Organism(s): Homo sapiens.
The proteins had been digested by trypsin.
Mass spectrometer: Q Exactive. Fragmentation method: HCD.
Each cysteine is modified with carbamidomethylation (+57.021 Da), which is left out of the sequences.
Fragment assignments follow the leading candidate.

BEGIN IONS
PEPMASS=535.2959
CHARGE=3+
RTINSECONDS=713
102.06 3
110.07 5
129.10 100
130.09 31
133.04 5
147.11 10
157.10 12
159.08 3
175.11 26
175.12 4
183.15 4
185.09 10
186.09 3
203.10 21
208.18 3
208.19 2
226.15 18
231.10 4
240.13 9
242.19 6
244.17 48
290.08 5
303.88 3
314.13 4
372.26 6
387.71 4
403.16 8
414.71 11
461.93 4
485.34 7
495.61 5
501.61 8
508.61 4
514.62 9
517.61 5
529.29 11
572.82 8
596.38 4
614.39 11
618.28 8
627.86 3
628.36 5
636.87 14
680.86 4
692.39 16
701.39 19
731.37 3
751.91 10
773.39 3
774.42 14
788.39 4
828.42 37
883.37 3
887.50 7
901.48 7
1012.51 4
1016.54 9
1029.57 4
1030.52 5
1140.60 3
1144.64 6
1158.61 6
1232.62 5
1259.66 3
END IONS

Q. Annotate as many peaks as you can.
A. 102.06 is imm(E), 129.10 is y_1-H2O, 130.09 is y_1-NH3, 133.04 is imm(C(cam)), 147.11 is y_1, 175.11 is a_2, 185.09 is b_2-H2O, 203.10 is b_2, 226.15 is y_2-H2O, 231.10 is int(TE), 242.19 is int(LK), 244.17 is y_2, 290.08 is int(CE), 314.13 is b_3-H2O, 372.26 is y_3, 387.71 is y_6++, 403.16 is int(ELC), 485.34 is y_4, 501.61 is y_12+++, 529.29 is precursor-H2O+++, 572.82 is y_9++, 596.38 is y_5-H2O, 614.39 is y_5, 627.86 is y_10-H2O++, 636.87 is y_10++, 680.86 is b_11++, 692.39 is y_11-H2O++, 701.39 is y_11++, 751.91 is y_12++, 774.42 is y_6, 887.50 is y_7, 1016.54 is y_8, 1144.64 is y_9, 1232.62 is b_10

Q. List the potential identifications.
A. TTEKKELCELKPK, probability 99%